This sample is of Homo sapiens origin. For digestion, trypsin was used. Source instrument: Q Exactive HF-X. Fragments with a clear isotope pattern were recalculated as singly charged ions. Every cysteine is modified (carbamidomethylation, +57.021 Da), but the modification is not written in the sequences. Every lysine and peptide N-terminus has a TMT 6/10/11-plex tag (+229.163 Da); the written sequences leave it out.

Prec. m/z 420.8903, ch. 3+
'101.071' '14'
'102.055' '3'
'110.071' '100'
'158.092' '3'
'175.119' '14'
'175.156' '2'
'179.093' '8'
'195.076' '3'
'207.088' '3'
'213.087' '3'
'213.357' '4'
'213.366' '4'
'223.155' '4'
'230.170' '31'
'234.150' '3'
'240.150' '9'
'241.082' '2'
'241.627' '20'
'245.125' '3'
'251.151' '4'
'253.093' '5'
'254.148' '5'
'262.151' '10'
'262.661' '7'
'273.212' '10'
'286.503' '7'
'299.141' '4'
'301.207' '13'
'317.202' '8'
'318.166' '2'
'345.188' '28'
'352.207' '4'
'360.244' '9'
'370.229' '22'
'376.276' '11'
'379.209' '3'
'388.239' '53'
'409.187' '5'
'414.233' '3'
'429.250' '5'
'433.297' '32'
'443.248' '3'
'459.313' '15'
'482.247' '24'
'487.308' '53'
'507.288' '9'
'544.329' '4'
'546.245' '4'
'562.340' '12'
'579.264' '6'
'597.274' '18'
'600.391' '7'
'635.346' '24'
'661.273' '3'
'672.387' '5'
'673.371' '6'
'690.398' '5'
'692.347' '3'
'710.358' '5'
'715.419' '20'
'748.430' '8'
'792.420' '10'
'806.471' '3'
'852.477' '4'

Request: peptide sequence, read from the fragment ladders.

A precursor at m/z 420.8903 with charge 3+ means a neutral mass of 1259.649 Da.

Series: y; read from: C-terminus; start: water plus a proton (19.018):
y1 175.119: +156.101 = R
y2 262.151: +87.032 = S
y3 409.187: +147.036 = M(+15.99)
y4 546.245: +137.058 = H
y5 661.273: +115.028 = D
Beyond the last y ion, up to the whole peptide (MH+): 599.38 = a gap (residues unknown)

We read the b series from the N-terminus, starting from a proton (1.007):
b1 317.202: +316.195 = S with the terminal +229.16
b2 388.239: +71.037 = A
b3 487.308: +99.069 = V
b4 600.391: +113.083 = L/I
b5 715.419: +115.028 = D
b6 852.477: +137.058 = H
The whole peptide (MH+ - H2O) lies 390.17 above the last b ion, matching a gap (residues unknown)

SAVIDHM[+15.9949]SR matches; calculated mass 1259.650 Da. The ladders do not distinguish L from I.

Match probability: 0.99
Marked peaks: immonium H (110.071) | y1-NH3 (158.092) | y1 (175.119) | intact tag (230.170) | y2-NH3 (245.125) | int(DH) (253.093) | y2 (262.151) | b1 (317.202) | y3-CH4SO (345.188) | a2 (360.244) | b2-H2O (370.229) | b2 (388.239) | y3 (409.187) | a3 (459.313) | y4-CH4SO (482.247) | b3 (487.308) | y4 (546.245) | y5-CH4SO (597.274) | b4 (600.391) | y5 (661.273) | y6-CH4SO (710.358) | b5 (715.419) | b6 (852.477)